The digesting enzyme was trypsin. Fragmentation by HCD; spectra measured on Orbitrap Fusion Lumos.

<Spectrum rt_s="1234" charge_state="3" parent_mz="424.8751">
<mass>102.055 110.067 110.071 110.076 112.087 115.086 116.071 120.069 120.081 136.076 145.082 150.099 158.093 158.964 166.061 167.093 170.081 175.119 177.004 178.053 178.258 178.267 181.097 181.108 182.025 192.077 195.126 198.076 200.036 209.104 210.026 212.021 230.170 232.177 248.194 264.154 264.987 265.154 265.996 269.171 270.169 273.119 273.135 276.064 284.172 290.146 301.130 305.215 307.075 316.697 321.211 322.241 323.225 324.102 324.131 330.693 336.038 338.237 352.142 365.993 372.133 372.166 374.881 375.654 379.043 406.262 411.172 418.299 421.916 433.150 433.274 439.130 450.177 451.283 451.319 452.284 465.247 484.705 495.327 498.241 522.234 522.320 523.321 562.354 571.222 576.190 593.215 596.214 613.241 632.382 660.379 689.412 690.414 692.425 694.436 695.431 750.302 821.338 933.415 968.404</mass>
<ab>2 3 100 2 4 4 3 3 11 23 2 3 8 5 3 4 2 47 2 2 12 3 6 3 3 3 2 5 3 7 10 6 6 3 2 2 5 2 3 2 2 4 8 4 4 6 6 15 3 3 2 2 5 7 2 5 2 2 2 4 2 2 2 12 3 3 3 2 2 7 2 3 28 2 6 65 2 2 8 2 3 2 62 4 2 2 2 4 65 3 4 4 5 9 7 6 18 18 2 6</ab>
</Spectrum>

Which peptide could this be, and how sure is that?
(+304.21)-FAHYC(+57.02)DR, very high

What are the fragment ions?
110.071 imm. H
613.241 y4
452.284 b1
523.321 b2
175.119 y1
450.177 y3
136.076 imm. Y
821.338 y6
750.302 y5
305.215 whole tag
375.654 y5^2
120.081 imm. F
495.327 a2
158.093 y1-17
273.135 HY-28 internal
324.102 YC(+57.02) internal
209.104 AH internal
433.150 y3-17
301.130 HY internal
290.146 y2
330.693 b3^2
660.379 b3
596.214 y4-17
112.087 imm. R-17
273.119 y2-17
276.064 C(+57.02)D internal
411.172 y6^2
632.382 a3
181.108 AH-28 internal
439.130 YC(+57.02)D internal
576.190 HYC(+57.02)D internal
372.166 AHY internal

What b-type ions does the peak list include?
b1, b2 and b3.

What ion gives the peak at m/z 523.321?
What appears at m/z 523.321 is b2, namely the first 2 residues (FA), charge 1+.